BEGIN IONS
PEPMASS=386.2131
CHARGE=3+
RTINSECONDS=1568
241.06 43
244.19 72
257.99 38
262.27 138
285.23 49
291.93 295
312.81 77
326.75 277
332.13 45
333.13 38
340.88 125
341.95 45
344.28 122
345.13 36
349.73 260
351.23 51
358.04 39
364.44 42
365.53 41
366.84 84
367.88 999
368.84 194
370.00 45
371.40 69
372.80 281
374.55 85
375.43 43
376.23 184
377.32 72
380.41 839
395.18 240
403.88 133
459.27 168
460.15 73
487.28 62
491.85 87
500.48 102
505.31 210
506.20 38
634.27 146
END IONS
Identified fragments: b2-NH3 = 241.06 | b2 = 257.99 | b4^2+ = 262.27 | b5^2+ = 326.75 | y1 = 376.23 | precursor-H2O^3+ = 380.41 | b3 = 395.18 | y2-H2O = 487.28 | y2 = 505.31 | y2 M+1 = 506.20 | y3 = 634.27
Top hit: RTHQEEK[TMT6plex] (prob. 0.99)
Mods: a TMT 6/10/11-plex tag on K7 | Formula: C45[13C]4H82N15[15N]O16 | Share of listed intensity explained: 37% | Bonds covered: 5 of 6 | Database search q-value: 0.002 | From protein: Septin-11 (Septin11, B3GNI6) | Precursor neutral mass: 1155.617 Da

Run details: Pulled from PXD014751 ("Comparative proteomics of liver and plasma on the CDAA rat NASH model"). Sample organism: Rattus norvegicus. Experimental condition: strain: Han Wistar (RjHan:WI); time: 12 weeks on diet; diet: CDAA and CSAA animals mixed in one TMT plex. Peptides were produced with trypsin as the protease. The instrument was Orbitrap Fusion Lumos, and the fragmentation method was CID. Fragments were measured at unit resolution, so match them within 0.5 m/z.